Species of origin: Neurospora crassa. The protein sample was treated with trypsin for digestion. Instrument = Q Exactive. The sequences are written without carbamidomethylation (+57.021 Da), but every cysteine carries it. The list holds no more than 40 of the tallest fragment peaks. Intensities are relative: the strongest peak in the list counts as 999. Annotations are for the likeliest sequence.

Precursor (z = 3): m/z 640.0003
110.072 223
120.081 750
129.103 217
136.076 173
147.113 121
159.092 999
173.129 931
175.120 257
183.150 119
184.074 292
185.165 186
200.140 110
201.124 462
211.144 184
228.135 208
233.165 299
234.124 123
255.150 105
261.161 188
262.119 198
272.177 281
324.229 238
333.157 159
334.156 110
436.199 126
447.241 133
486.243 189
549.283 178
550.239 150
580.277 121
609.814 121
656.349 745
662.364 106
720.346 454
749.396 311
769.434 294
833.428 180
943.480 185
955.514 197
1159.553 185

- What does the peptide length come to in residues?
  17 residues in total.

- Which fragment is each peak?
  175.120 (y1 +R); 436.199 (y3 +CT); 549.283 (y4 +I); 662.364 (y5 +I); 749.396 (y6 +S); 943.480 (y8 +GH); 1159.553 (y10 +TD); 580.277 (y10²⁺); 201.124 (b2 +SL); 173.129 (a2); 333.157 (NFA internal); 110.072 (Imm-H); 120.081 (Imm-F)

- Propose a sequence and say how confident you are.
  SLLNFALTDGHSIICTR, confident

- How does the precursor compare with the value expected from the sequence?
  Error in ppm: +0.6 (calculated m/z 639.9999).

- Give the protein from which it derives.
  Glutamine amidotransferase (NCU01256, Q1K6R6), residues 214 to 230.

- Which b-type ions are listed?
  b2.

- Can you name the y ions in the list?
  y1, y3, y4, y5, y6, y8 and y10.